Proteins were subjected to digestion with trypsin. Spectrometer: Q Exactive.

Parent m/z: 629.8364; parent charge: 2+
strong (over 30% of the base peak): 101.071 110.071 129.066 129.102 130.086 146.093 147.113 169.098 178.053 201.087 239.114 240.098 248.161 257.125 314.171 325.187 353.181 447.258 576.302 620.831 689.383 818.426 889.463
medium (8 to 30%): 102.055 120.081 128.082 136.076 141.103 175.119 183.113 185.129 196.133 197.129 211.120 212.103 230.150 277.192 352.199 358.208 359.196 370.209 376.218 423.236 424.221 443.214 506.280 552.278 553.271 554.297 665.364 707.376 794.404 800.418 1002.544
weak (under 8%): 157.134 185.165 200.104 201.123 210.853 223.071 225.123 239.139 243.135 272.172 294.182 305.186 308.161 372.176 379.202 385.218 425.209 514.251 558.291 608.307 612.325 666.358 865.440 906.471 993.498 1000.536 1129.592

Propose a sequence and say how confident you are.
1. QQIAEIEAQTK - very high, 99%

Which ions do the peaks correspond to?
{"101.071": "a1", "102.055": "imm E", "129.102": "y1-H2O", "130.086": "y1-NH3", "147.113": "y1", "157.134": "internal IA-CO", "185.129": "internal IA", "200.104": "internal AQ", "201.087": "internal AE", "225.123": "internal EI-H2O", "230.150": "y2-H2O", "239.114": "b2-H2O", "240.098": "b2-NH3", "243.135": "internal EI", "248.161": "y2", "257.125": "b2", "314.171": "internal IAE", "352.199": "b3-H2O", "353.181": "b3-NH3", "358.208": "y3-H2O", "359.196": "y3-NH3", "370.209": "b3", "372.176": "internal EIE", "376.218": "y3", "423.236": "b4-H2O", "424.221": "b4-NH3", "443.214": "internal AEIE", "447.258": "y4", "552.278": "b5-H2O", "558.291": "y5-H2O", "576.302": "y5", "620.831": "precursor-H2O^2", "665.364": "b6-H2O", "689.383": "y6", "794.404": "b7-H2O", "800.418": "y7-H2O", "818.426": "y7", "865.440": "b8-H2O", "889.463": "y8", "993.498": "b9-H2O", "1002.544": "y9"}

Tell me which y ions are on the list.
y1, y2, y3, y4, y5, y6, y7, y8 and y9.

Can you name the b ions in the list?
b2 and b3.

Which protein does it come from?
Pre-mRNA processing splicing factor PRP8 (BN1205_023800, B6KJP5), residues 2226 to 2236.